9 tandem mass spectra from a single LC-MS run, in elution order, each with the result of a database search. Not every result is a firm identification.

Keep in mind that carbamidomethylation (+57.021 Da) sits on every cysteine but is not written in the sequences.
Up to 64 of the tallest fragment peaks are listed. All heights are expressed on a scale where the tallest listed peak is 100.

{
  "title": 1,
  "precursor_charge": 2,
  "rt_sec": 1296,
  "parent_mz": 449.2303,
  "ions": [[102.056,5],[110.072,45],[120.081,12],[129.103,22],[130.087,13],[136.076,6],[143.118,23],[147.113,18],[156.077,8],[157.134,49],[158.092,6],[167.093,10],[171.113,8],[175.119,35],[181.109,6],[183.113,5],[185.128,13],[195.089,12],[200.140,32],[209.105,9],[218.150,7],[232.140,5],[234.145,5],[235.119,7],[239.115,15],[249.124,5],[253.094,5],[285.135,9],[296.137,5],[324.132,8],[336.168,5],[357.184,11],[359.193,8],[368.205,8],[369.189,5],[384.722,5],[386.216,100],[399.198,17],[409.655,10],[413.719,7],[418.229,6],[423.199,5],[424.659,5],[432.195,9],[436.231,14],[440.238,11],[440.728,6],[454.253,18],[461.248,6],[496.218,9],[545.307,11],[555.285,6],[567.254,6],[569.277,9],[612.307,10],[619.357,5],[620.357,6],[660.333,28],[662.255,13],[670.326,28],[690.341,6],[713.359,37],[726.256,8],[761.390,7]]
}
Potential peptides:
1. NITDHAAR [favoured, 75%]
Precursor neutral mass: 896.446 Da
Peak labels: 110.072: imm H; 175.119: y1; 200.140: a2; 670.326: y6; 454.253: y4; 569.277: y5; 324.132: internal DHA; 158.092: y1-NH3

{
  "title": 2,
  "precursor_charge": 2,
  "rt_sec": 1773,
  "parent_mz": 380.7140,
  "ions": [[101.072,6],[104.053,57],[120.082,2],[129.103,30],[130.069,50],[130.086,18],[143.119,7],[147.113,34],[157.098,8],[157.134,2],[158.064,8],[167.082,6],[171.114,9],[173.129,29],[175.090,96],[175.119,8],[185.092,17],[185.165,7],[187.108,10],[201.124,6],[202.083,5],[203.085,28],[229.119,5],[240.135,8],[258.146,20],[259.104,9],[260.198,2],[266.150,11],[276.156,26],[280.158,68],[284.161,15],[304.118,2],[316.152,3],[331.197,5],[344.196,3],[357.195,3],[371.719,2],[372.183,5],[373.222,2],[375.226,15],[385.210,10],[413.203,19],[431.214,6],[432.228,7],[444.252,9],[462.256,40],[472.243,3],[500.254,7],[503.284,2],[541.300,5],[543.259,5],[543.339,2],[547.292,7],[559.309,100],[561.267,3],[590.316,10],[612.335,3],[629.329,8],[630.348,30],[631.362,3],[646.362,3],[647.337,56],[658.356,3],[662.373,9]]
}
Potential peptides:
1. LGSNIEK [uncertain, 60%]
2. IGSNLEK [outside chance, 30%]
These differ only by I and L, which have the same mass.
Precursor neutral mass: 759.413 Da
Peak labels for the first candidate: 647.337: y6; 147.113: y1; 129.103: y1-H2O; 276.156: y2; 258.146: b3; 130.086: y1-NH3; 590.316: y5; 171.114: b2; 259.104: internal GSN; 629.329: y6-H2O; 240.135: b3-H2O; 143.119: a2; 503.284: y4

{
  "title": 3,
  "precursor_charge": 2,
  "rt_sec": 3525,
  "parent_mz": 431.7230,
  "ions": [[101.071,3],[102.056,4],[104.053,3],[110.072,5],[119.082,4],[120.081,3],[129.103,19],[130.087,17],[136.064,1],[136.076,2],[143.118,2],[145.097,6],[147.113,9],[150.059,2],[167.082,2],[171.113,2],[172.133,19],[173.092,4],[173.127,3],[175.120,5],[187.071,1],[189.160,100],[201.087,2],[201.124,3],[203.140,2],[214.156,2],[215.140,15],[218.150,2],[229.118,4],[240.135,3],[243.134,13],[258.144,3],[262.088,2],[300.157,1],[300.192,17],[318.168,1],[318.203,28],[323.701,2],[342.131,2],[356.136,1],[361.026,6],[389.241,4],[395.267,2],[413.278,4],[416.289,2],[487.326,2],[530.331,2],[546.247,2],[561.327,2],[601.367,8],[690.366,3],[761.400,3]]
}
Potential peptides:
1. TCALLER [uncertain, 60%]
Precursor neutral mass: 861.431 Da
Peak labels: 601.367: y5; 175.120: y1; 102.056: imm E; 761.400: y6; 530.331: y4; 262.088: b2

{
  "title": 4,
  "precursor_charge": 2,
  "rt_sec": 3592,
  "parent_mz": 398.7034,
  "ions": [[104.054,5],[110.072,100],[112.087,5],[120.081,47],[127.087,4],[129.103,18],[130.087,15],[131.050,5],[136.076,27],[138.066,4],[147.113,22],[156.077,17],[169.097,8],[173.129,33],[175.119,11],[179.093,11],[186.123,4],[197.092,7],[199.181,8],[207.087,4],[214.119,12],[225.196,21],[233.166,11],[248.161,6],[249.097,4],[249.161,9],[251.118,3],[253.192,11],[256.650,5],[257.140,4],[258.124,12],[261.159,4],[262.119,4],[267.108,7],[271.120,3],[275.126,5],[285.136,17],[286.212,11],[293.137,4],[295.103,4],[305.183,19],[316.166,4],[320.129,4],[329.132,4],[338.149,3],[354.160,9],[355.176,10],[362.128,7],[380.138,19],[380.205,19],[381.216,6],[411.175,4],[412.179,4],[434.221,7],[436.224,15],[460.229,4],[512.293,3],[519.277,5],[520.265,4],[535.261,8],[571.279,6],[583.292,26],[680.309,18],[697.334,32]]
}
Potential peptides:
1. VNFMGTK [secure, 98%]
Elemental formula: C35H57N9O10S
Precursor error: -3.3 ppm
Share of listed intensity explained: 33%
Precursor neutral mass: 795.392 Da
Residues whose order the peaks leave open: none
Peak labels: 120.081: imm F; 697.334: y6; 583.292: y5; 147.113: y1; 305.183: y3; 680.309: y6-NH3; 129.103: y1-H2O; 130.087: y1-NH3; 436.224: y4; 214.119: b2; 197.092: b2-NH3; 248.161: y2; 104.054: imm M; 186.123: a2

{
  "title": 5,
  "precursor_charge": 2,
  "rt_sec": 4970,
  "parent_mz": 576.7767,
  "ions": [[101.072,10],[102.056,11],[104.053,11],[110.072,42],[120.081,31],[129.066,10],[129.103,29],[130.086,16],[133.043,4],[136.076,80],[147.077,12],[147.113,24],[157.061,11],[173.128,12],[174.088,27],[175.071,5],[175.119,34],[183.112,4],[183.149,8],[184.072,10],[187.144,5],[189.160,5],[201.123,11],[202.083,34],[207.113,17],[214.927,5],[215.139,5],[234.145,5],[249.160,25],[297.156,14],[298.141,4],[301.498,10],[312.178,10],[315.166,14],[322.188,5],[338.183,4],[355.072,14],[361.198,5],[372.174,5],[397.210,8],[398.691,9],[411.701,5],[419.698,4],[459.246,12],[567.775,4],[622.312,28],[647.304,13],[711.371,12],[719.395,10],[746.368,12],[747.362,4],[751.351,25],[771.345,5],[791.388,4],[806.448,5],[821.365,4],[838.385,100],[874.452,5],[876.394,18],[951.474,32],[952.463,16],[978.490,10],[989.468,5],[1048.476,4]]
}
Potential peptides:
1. NSLSEYFHR [secure, 98%]
Elemental formula: C51H73N15O16
Precursor error: +2.5 ppm
Share of listed intensity explained: 58%
Precursor neutral mass: 1151.539 Da
Residues whose order the peaks leave open: N1-S2
Peak labels: 838.385: y6; 136.076: imm Y; 110.072: imm H; 175.119: y1; 202.083: b2; 951.474: y7; 120.081: imm F; 622.312: y4; 174.088: a2; 751.351: y5; 315.166: b3; 297.156: b3-H2O; 173.128: internal SL-CO; 459.246: y3; 102.056: imm E; 201.123: internal SL; 184.072: b2-H2O; 312.178: y2; 298.141: b3-NH3; 419.698: y6++; 821.365: y6-NH3; 183.112: internal SL-H2O; 567.775: p-H2O++

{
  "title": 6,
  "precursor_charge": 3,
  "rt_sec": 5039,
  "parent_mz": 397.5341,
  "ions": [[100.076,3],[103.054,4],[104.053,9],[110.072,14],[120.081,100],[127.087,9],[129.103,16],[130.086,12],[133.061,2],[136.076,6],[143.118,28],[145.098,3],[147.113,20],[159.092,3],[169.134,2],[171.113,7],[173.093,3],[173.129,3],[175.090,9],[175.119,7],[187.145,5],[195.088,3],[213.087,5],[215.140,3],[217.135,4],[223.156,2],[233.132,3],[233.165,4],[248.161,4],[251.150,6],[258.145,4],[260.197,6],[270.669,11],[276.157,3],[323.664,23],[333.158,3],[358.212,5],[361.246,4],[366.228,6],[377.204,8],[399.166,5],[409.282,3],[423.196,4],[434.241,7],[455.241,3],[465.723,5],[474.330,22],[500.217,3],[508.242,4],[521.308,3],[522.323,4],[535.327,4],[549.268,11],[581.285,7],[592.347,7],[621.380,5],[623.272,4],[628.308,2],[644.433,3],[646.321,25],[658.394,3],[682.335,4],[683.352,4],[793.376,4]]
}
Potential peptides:
1. FLHGIDMTEK [secure, 99%]
Elemental formula: C53H83N13O16S
Precursor error: +0.3 ppm
Share of listed intensity explained: 42%
Precursor neutral mass: 1189.580 Da
Residues whose order the peaks leave open: F1-L2
Peak labels: 120.081: imm F; 147.113: y1; 129.103: y1-H2O; 110.072: imm H; 130.086: y1-NH3; 104.053: imm M; 377.204: y3; 465.723: y8++; 623.272: y5; 423.196: internal HGID; 793.376: y7; 508.242: y4; 258.145: y2-H2O; 683.352: b6; 233.165: a2; 455.241: b4; 276.157: y2

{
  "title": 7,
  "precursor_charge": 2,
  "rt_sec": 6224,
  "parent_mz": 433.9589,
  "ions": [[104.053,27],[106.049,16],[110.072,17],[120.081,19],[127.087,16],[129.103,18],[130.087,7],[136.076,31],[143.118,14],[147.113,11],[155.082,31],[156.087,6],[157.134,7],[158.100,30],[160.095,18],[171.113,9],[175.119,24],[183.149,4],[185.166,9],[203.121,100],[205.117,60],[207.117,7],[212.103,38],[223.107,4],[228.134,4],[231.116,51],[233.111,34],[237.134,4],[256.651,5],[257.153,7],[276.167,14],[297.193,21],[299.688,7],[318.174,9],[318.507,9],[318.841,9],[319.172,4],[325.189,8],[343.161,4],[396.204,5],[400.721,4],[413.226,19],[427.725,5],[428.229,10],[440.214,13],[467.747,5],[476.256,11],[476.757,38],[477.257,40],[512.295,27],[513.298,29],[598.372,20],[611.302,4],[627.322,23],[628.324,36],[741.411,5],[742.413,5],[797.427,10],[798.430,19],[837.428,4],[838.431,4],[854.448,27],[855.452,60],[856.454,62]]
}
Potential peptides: unidentified
Precursor neutral mass: 865.903 Da

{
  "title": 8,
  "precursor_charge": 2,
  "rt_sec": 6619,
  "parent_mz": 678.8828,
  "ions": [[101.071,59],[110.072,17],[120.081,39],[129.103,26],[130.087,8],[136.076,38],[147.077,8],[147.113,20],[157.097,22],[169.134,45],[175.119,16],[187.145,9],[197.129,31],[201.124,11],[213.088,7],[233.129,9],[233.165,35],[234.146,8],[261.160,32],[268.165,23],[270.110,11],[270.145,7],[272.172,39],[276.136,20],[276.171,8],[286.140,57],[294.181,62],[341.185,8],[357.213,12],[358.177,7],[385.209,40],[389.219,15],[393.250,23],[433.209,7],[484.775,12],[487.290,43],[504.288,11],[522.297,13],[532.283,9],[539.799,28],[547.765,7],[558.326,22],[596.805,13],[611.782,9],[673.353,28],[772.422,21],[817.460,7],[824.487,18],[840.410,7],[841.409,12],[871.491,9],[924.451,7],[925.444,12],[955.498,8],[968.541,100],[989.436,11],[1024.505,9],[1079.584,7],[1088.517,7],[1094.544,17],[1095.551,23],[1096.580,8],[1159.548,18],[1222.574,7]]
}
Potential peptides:
1. IFQPVVDAPGVSK [secure, 99%]
Elemental formula: C63H101N15O18
Precursor error: +4.5 ppm
Share of listed intensity explained: 48%
Precursor neutral mass: 1355.751 Da
Residues whose order the peaks leave open: I1-F2, P9-V11
Peak labels: 968.541: y10; 101.071: imm Q; 286.140: internal VDA; 487.290: y5; 385.209: internal VVDA; 120.081: imm F; 233.165: a2; 261.160: b2; 673.353: y7; 539.799: y11-H2O++; 129.103: y1-H2O; 558.326: y6; 772.422: y8; 147.113: y1; 389.219: b3; 484.775: y10++; 871.491: y9; 234.146: y2; 341.185: internal PGVS; 130.087: y1-NH3; 1079.584: y11-NH3

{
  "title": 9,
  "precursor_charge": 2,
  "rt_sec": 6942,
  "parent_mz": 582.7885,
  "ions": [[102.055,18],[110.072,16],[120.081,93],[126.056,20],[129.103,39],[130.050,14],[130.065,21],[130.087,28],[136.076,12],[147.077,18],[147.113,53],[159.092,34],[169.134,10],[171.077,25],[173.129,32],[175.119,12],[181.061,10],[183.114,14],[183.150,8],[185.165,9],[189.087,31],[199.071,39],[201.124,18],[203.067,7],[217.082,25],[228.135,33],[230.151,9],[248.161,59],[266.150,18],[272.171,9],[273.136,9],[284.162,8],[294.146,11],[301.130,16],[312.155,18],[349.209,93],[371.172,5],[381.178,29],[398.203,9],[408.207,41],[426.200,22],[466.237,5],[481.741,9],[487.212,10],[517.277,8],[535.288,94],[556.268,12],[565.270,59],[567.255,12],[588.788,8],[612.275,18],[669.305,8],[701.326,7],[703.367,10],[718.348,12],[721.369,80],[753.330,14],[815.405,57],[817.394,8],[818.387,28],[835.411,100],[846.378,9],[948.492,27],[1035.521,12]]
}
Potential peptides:
1. ESLNWWTTK [secure, 99%]
Elemental formula: C54H77N13O16
Precursor error: +1.1 ppm
Share of listed intensity explained: 61%
Precursor neutral mass: 1163.562 Da
Residues whose order the peaks leave open: none
Peak labels: 835.411: y6; 535.288: y4; 349.209: y3; 721.369: y5; 248.161: y2; 147.113: y1; 199.071: b2-H2O; 129.103: y1-H2O; 159.092: imm W; 228.135: internal LN; 173.129: internal SL-CO; 189.087: a2; 818.387: y6-NH3; 130.087: y1-NH3; 948.492: y7; 217.082: b2; 426.200: b4-H2O; 102.055: a1; 612.275: b5-H2O; 312.155: b3-H2O; 201.124: internal SL; 301.130: internal NW; 183.114: internal SL-H2O; 1035.521: y8; 487.212: internal NWW; 273.136: internal NW-CO; 230.151: y2-H2O; 817.394: y6-H2O; 517.277: y4-H2O; 466.237: y7-NH3++

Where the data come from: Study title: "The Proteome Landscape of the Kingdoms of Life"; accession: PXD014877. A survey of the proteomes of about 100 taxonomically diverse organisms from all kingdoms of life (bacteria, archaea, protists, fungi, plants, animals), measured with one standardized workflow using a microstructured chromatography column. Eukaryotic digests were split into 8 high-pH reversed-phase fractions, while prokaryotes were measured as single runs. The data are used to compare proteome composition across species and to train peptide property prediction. Sample conditions: organism: Gallus gallus; fraction: high-pH fraction 7. Protease used: trypsin. Acquisition details: instrument Q Exactive, fragmentation HCD.